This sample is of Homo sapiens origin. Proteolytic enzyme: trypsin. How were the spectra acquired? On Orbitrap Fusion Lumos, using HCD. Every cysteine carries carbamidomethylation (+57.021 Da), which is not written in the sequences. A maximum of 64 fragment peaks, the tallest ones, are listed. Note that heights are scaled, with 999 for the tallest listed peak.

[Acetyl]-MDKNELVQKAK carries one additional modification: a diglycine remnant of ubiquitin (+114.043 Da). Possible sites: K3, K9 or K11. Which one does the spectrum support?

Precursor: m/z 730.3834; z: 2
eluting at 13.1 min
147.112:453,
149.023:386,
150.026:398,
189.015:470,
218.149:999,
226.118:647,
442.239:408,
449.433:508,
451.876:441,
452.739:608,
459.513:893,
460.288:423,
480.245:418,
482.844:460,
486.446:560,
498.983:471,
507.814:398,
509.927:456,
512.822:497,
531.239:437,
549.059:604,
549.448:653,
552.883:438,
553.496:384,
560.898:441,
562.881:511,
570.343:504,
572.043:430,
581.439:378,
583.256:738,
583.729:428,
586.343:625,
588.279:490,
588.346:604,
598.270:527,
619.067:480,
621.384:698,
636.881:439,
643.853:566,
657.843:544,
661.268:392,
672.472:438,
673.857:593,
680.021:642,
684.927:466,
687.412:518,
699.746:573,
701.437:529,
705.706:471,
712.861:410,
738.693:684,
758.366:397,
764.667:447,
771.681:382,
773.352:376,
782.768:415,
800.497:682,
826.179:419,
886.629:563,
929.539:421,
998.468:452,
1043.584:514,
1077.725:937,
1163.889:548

The modification lies on K9, hence [Acetyl]-MDKNELVQK[GG]AK. On the basis of y1 at 147.112 and y2 at 218.149, the site that fits is K9, not K11. Evidence: y4 at 588.346, y5 at 687.412 and y6 at 800.497. Fits K9. Does not fit K3.

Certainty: secure, 98%
Marked peaks:
147.112	y1
218.149	y2
460.288	y3
586.343	y9^2
588.346	y4
643.853	y10^2
687.412	y5
773.352	b6
800.497	y6
929.539	y7
1043.584	y8